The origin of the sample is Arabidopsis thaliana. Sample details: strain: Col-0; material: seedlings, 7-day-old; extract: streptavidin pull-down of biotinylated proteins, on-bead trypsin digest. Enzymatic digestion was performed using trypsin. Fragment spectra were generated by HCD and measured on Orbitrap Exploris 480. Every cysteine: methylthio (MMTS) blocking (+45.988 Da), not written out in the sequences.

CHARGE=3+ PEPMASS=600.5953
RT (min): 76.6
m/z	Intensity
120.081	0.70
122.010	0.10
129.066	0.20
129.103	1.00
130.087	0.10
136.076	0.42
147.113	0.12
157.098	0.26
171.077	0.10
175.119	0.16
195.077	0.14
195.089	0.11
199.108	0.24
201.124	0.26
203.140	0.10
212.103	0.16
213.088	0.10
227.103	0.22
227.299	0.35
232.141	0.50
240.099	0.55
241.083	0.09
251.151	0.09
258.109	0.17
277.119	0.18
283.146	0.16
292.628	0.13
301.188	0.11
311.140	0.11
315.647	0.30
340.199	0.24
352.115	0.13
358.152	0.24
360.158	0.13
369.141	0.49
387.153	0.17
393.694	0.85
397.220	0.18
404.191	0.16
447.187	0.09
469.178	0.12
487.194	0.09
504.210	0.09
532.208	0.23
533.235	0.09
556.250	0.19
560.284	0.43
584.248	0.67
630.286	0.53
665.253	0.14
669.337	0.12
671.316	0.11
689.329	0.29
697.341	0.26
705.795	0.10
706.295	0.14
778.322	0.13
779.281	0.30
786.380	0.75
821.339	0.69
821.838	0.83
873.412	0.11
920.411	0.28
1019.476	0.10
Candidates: {"EQEYFETSPEYGHLA": "99%"}
PTMs: none; Formula: C81H110N18O29; Error: -2.5 ppm; Explained intensity: 42%; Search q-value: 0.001; Species: Arabidopsis thaliana; Measured neutral mass: 1798.764 Da; Cleavage: one end was not made by the enzyme
Identified fragments: 393.694 y7^2+ | 786.380 y7 | 120.081 imm F | 584.248 int(PEYGH) | 240.099 b2-18 | 369.141 b3-18 | 560.284 y5 | 136.076 imm Y | 689.329 y6 | 358.152 int(YGH) | 340.199 y3 | 532.208 b4-18 | 397.220 y4 | 258.109 b2 | 387.153 b3 | 873.412 y8 | 671.316 y6-18 | 203.140 y2 | 241.083 b2-17 | 447.187 int(PEYG) | 487.194 int(EYGH)